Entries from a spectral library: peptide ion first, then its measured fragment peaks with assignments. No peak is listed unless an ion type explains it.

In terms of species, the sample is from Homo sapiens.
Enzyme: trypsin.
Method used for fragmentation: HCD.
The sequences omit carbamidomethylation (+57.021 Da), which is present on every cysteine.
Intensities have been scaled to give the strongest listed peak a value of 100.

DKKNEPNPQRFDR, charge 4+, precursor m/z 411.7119
m=120.081 h=6 [imm. F]
m=158.092 h=3 [y1-NH3]
m=175.118 h=31 [y1]
m=184.107 h=4 [int. PN-CO]
m=212.102 h=9 [int. PN]
m=226.118 h=12 [b2-H2O]
m=244.128 h=3 [b2]
m=273.479 h=12 [y6 3+]
m=343.844 h=4 [y8 3+]
m=361.189 h=6 [y5 2+]
m=400.709 h=4 [y6-H2O 2+]
m=401.202 h=14 [y6-NH3 2+]
m=409.715 h=100 [y6 2+]
m=437.213 h=5 [y3]
m=458.224 h=5 [y7-NH3 2+]
m=466.736 h=19 [y7 2+]
m=486.265 h=4 [b4]
m=515.263 h=42 [y8 2+]
m=570.779 h=4 [y9-H2O 2+]
m=576.286 h=3 [y4-NH3]
m=598.284 h=3 [b5-NH3]
m=615.306 h=6 [b5]
m=636.804 h=4 [y10 2+]
m=644.312 h=9 [int. PQRFD]
m=704.345 h=4 [y5-NH3]
m=801.399 h=5 [y6-NH3]
Reliability: 99%